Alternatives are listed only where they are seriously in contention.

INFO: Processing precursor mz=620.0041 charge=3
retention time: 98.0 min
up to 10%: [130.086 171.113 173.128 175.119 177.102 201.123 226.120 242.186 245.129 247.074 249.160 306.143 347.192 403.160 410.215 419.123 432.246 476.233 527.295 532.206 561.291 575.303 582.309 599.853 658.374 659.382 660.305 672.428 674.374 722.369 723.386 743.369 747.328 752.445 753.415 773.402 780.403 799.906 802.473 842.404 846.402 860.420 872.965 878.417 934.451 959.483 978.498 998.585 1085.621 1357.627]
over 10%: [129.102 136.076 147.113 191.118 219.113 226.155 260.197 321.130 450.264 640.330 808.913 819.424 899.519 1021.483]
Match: IKGDMDISVPKLEGDLK (prob. 99%)
Elemental formula: C81H140N20O27S
Error: -0.7 ppm
Share of listed intensity explained: 50%
Bonds covered: 13 of 16
From protein: Neuroblast differentiation-associated protein AHNAK (AHNAK, Q09666)
Position in protein: 4533-4549
Organism: Homo sapiens
Observed mass: 1856.990 Da
Peak labels: y1-H2O at 129.102 | y1-NH3 at 130.086 | y1 at 147.113 | b2 at 242.186 | y2 at 260.197 | int. GDMD at 419.123 | y4 at 432.246 | y8(2+) at 450.264 | y5 at 561.291 | y16(3+) at 582.309 | y11(2+) at 599.853 | int. PKLEGD at 640.330 | b6 at 660.305 | y6 at 674.374 | y14(2+) at 780.403 | b15(2+) at 799.906 | y7 at 802.473 | y15(2+) at 808.913 | b8-H2O at 842.404 | b8 at 860.420 | y16(2+) at 872.965 | y8 at 899.519 | b9 at 959.483 | y9 at 998.585 | y10 at 1085.621

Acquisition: The study covers Homo sapiens and Mus musculus. Cleaved with trypsin. Recorded on Q Exactive.